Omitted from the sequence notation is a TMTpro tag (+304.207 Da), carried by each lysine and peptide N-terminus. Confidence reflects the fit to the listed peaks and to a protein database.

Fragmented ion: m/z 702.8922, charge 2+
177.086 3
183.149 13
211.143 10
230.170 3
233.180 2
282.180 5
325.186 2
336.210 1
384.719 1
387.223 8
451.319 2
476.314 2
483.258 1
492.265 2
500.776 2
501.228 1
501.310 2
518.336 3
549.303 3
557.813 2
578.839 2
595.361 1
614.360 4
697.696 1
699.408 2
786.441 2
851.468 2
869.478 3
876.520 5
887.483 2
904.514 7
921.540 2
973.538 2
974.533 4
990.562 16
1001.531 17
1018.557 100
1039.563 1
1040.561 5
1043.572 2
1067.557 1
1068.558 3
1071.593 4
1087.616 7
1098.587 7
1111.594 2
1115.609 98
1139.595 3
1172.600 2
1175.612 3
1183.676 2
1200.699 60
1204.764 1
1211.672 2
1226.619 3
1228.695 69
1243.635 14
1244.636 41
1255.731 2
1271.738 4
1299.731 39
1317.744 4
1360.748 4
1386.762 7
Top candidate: GRPTSTNPIAS - 99%
Mods: only the fixed ones; Monoisotopic mass: 1403.7693 Da; Precursor error: +0.4 ppm; Share of listed intensity explained: 78%; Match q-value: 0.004; From protein: Isocitrate dehydrogenase [NADP], mitochondrial (Idh2, P54071); Position in protein: 361-371; Order not shown by the fragments: G1-R2, P3-T6
Peaks accounted for: y2 = 177.086; internal PI-CO = 183.149; internal PI = 211.143; internal PIA = 282.180; internal NPI = 325.186; y4 = 387.223; y5-H2O = 483.258; b7-H2O 2+ = 500.776; internal PTSTN = 501.228; b2-NH3 = 501.310; b2 = 518.336; b8-H2O 2+ = 549.303; b4-NH3 = 699.408; b5-NH3 = 786.441; a6 = 876.520; b6-NH3 = 887.483; b6 = 904.514; a7 = 990.562; b7-NH3 = 1001.531; b7 = 1018.557; a8 = 1087.616; b8-NH3 = 1098.587; b8 = 1115.609; a9 = 1200.699; b9-NH3 = 1211.672; b9 = 1228.695; a10 = 1271.738; b10 = 1299.731

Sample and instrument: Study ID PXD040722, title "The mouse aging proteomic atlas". The origin of the sample is Mus musculus. The sample: strain: C57BL/6J; genotype: wild type; mixed in run: ages 6, 15, 24 and 30 months. enzyme=trypsin. The mass spectrometer used for acquisition was Orbitrap Fusion Lumos.